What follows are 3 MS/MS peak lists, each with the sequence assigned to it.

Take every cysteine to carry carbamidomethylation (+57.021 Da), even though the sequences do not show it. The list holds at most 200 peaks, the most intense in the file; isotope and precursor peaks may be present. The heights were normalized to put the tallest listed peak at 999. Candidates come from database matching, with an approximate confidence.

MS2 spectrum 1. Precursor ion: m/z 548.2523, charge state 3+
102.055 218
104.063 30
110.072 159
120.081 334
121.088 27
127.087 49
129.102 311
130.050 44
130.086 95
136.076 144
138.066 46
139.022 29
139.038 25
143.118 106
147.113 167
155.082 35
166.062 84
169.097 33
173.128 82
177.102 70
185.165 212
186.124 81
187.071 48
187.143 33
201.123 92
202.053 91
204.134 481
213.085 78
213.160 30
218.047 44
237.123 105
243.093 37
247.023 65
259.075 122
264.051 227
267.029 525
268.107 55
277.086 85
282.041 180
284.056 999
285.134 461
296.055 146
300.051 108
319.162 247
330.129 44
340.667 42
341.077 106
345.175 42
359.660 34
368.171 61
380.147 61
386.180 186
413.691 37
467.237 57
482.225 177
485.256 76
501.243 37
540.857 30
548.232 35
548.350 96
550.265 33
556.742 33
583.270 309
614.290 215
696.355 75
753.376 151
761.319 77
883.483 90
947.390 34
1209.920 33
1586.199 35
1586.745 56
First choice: FHTVEM[+15.9949]EGLTYDGK
Confidence in the match: 99%
Peaks accounted for: 204.13 -> y(2), 285.13 -> b(2), 120.08 -> imm F, 129.10 -> y(1)-H2O, 583.27 -> y(5), 319.16 -> y(3), 102.06 -> imm E, 614.29 -> b(5), 386.18 -> b(3), 482.23 -> y(4), 147.11 -> y(1), 110.07 -> imm H, 753.38 -> y(7), 136.08 -> imm Y, 130.09 -> y(1)-NH3, 186.12 -> y(2)-H2O, 761.32 -> b(6), 485.26 -> b(4), 696.36 -> y(6), 380.15 -> int TYD, 368.17 -> b(3)-H2O, 467.24 -> b(4)-H2O, 947.39 -> b(8)

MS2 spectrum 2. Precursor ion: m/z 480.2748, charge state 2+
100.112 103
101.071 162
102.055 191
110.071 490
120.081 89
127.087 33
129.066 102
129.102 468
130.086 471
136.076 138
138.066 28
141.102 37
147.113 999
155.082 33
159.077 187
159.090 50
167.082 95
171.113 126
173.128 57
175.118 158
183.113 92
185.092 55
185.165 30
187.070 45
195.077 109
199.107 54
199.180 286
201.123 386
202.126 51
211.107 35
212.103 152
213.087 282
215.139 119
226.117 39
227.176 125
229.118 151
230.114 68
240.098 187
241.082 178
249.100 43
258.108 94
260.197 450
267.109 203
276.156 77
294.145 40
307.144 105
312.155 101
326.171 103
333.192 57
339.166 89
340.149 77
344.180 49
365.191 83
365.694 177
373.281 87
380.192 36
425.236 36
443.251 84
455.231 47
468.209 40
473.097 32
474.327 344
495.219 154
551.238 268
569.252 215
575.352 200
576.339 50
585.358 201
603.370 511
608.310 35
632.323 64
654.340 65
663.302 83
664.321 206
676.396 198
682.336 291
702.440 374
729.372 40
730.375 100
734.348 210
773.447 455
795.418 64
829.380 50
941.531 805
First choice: QEVETLIK
Confidence in the match: 99%
Peaks accounted for: 147.11 -> y(1), 603.37 -> y(5), 130.09 -> y(1)-NH3, 129.10 -> y(1)-H2O, 260.20 -> y(2), 702.44 -> y(6), 474.33 -> y(4), 682.34 -> b(6)-H2O, 569.25 -> b(5)-H2O, 585.36 -> y(5)-H2O, 102.06 -> imm E, 240.10 -> b(2)-H2O, 241.08 -> b(2)-NH3, 101.07 -> a(1), 326.17 -> int ETL-H2O, 258.11 -> b(2), 339.17 -> b(3)-H2O, 373.28 -> y(3), 443.25 -> int VETL, 340.15 -> b(3)-NH3, 230.11 -> a(2), 795.42 -> b(7)-H2O, 344.18 -> int ETL, 468.21 -> b(4)-H2O

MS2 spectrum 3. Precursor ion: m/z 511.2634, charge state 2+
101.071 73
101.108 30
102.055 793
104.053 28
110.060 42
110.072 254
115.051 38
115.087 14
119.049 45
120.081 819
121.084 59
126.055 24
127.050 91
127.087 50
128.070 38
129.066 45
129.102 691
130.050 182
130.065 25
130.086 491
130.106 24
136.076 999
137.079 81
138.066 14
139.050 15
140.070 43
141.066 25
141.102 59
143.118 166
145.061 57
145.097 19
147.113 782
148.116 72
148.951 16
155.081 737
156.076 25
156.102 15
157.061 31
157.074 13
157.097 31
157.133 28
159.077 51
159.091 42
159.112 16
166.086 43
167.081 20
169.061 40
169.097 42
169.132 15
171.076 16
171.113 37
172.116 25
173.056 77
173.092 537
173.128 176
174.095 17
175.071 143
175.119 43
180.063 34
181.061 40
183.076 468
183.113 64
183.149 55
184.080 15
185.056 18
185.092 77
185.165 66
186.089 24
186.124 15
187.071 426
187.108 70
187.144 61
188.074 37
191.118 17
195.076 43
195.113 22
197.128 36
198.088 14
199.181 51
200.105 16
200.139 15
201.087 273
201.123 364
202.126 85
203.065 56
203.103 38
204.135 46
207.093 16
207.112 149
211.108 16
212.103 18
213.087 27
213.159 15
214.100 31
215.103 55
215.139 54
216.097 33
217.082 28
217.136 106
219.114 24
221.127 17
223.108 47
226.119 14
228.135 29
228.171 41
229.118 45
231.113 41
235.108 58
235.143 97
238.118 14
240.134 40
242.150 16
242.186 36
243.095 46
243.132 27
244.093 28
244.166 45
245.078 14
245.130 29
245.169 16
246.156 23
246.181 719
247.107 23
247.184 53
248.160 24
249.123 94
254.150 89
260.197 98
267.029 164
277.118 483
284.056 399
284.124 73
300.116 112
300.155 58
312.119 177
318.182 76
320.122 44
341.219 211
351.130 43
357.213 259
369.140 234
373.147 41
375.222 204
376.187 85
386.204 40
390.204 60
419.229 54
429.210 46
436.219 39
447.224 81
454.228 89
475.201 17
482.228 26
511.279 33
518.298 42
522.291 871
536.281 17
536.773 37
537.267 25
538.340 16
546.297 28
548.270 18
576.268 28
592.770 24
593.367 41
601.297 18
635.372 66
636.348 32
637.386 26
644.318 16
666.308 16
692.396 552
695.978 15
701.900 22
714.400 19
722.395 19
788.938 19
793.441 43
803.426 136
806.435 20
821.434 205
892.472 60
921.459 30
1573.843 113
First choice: EAEGIFEVK
Confidence in the match: 99%
Peaks accounted for: 522.29 -> y(4), 120.08 -> imm F, 102.06 -> a(1), 147.11 -> y(1), 246.18 -> y(2), 129.10 -> y(1)-H2O, 692.40 -> y(6), 173.09 -> a(2), 130.09 -> y(1)-NH3, 277.12 -> int FE, 183.08 -> b(2)-H2O, 187.07 -> int EG, 201.12 -> int EV-CO, 201.09 -> b(2), 357.21 -> y(3)-H2O, 369.14 -> b(4)-H2O, 821.43 -> y(7), 375.22 -> y(3), 312.12 -> b(3)-H2O, 143.12 -> int GI-CO, 803.43 -> y(7)-H2O, 249.12 -> int FE-CO, 376.19 -> int FEV, 202.13 -> int EV-CO M+1, 447.22 -> int EGIF, 318.18 -> int GIF, 148.12 -> y(1) M+1, 635.37 -> y(5), 390.20 -> int IFE, 892.47 -> y(8), 121.08 -> imm F M+1, 300.16 -> int EGI, 247.18 -> y(2) M+1, 159.08 -> int EG-CO, 229.12 -> int EV, 228.17 -> y(2)-H2O, 169.06 -> int EG-H2O, 188.07 -> int EG M+1, 171.11 -> int GI, 101.11 -> imm K, 482.23 -> b(5)-H2O, 174.10 -> a(2) M+1, 211.11 -> int EV-H2O, 184.08 -> b(2)-H2O M+1

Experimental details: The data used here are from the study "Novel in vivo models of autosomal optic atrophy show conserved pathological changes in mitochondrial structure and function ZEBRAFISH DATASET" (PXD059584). Sample origin: Danio rerio. The enzyme used for digestion was trypsin. Run on Q Exactive. Note that fragments of known charge are reported as if singly charged.